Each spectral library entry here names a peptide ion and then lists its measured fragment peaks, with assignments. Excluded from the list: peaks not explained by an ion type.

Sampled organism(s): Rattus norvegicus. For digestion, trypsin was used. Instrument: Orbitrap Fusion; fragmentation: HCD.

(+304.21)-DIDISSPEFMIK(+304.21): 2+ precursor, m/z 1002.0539
120.08 ... 6 <Imm-F>
199.11 ... 5 <int PE-CO>
201.12 ... 2 <int IS>
227.10 ... 7 <int PE>
305.21 ... 16 <intact tag>
374.17 ... 15 <int PEF>
420.24 ... 61 <b1>
451.32 ... 66 <y1>
505.21 ... 9 <int PEFM>
505.33 ... 4 <a2>
533.33 ... 17 <b2>
564.40 ... 26 <y2>
648.35 ... 100 <b3>
695.44 ... 13 <y3>
733.44 ... 4 <a4>
761.44 ... 24 <b4>
830.46 ... 8 <b5-H2O>
842.51 ... 11 <y4>
848.47 ... 16 <b5>
907.51 ... 4 <a6>
917.49 ... 15 <b6-H2O>
935.50 ... 12 <b6>
1068.61 ... 14 <y6>
1155.64 ... 4 <y7>
1161.60 ... 11 <b8>
1242.67 ... 5 <y8>
1308.66 ... 4 <b9>
1355.75 ... 3 <y9>
1439.70 ... 2 <b10>
1440.71 ... 3 <b10 isotope>
1552.78 ... 3 <b11>
Confidence: 99%